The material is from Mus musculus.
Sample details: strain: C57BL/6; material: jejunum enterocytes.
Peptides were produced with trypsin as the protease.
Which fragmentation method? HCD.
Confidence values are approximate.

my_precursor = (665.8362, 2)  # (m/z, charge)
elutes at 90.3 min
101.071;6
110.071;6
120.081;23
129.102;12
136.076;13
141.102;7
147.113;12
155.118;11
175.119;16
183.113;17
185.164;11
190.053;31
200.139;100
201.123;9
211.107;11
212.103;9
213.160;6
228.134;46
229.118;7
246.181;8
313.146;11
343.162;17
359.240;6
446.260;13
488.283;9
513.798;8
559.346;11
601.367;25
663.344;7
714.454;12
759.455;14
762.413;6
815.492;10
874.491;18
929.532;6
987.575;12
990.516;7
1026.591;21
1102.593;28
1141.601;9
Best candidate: (ac)-M(ox)DPNTIIEALR, 0.99
PTMs: acetylation on the N-terminus and oxidation on M1 | Elemental formula: C56H95N15O20S | Error: -1.5 ppm | Bond coverage: 9 of 10 | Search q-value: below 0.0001 | From protein: Importin-7 (Ipo7, Q9EPL8) | Protein positions: 1-11 | Protein's organism: Mus musculus
What each peak is: 190.053 = b1, 601.367 = y5, 1026.591 = y9, 175.119 = y1, 714.454 = y6, 815.492 = y7, 1141.601 = y10, 488.283 = y4, 513.798 = y9++, 929.532 = y8, 359.240 = y3
Probably co-isolated: NLDLDSIIAEVK, charge 2, m/z 665.37; its peaks: 147.113 = y1, 228.134 = b2, 246.181 = y2, 343.162 = b3, 446.260 = y4, 559.346 = y5, 874.491 = y8, 987.575 = y9, 1102.593 = y10